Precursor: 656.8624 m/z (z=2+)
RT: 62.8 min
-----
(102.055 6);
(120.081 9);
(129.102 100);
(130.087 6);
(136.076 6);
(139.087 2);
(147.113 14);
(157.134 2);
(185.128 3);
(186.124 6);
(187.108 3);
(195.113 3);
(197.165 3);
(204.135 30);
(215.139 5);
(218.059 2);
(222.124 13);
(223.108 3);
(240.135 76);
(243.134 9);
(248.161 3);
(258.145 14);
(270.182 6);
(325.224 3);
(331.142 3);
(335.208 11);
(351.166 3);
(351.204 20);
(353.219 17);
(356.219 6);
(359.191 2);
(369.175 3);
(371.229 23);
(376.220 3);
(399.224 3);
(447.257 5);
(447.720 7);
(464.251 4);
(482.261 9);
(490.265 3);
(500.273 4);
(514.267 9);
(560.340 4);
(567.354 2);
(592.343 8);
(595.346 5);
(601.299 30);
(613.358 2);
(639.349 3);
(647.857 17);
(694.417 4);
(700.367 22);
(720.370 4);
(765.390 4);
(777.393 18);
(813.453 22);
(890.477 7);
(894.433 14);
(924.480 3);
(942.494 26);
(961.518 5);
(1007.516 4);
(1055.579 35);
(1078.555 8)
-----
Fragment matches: 102.055: a(1); 120.081: immonium F; 129.102: y(1)-18; 130.087: y(1)-17; 136.076: immonium Y; 147.113: y(1); 186.124: y(2)-18; 187.108: y(2)-17; 204.135: y(2); 215.139: int(LE-28); 240.135: b(2)-18; 243.134: int(LE); 258.145: b(2); 351.204: y(3); 353.219: b(3)-18; 356.219: int(LEL); 371.229: b(3); 482.261: b(4)-18; 500.273: b(4); 514.267: y(4); 592.343: y(10)^2; 595.346: b(5)-18; 601.299: y(5); 613.358: b(5); 647.857: prec-18^2; 694.417: b(6)-18; 700.367: y(6); 813.453: y(7); 924.480: y(8)-18; 942.494: y(8); 1055.579: y(9)
Peptide: EKLELVSYFGK
Posterior probability: 99%
Monoisotopic mass: 1311.7075 Da; Intensity explained: 77%; Cleavages seen: 10 of 10; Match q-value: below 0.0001; From protein: 2',3'-cyclic-nucleotide 3'-phosphodiesterase (Cnp, P16330); Protein positions: 233-243; Taxon: Mus musculus; Stretches of unproven order: none

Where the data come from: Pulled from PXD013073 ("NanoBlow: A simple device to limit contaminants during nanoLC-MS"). organism=Mus musculus. Sample conditions: material: brain tryptic digest; dose: 100 ng peptide injected. The proteins underwent trypsin digestion. Tandem mass spectra were obtained on Q Exactive by means of HCD fragmentation.